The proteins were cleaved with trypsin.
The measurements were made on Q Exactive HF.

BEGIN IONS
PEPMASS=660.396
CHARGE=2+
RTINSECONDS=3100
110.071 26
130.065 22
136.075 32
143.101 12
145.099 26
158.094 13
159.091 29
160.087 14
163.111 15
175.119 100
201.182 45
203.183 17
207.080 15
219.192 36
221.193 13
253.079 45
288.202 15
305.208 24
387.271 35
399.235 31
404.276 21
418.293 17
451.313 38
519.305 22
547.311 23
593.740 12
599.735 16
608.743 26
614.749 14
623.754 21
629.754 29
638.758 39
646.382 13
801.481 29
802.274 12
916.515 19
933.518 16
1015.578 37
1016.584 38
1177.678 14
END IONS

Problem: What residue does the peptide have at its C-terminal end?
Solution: Arginine, i.e. R.

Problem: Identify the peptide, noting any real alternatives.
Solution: [iTRAQ8plex]-VDSVLDVIR (99%)

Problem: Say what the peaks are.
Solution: 158.09 y_1-NH3, 175.12 y_1, 288.20 y_2, 387.27 y_3, 404.28 b_1, 519.31 b_2, 801.48 y_7, 916.52 y_8, 933.52 b_6

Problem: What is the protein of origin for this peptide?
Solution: Tubulin beta chain (C7M84_018077, A0A423SID4), residues 118 to 126; the same sequence is also encoded elsewhere (other genes: 1).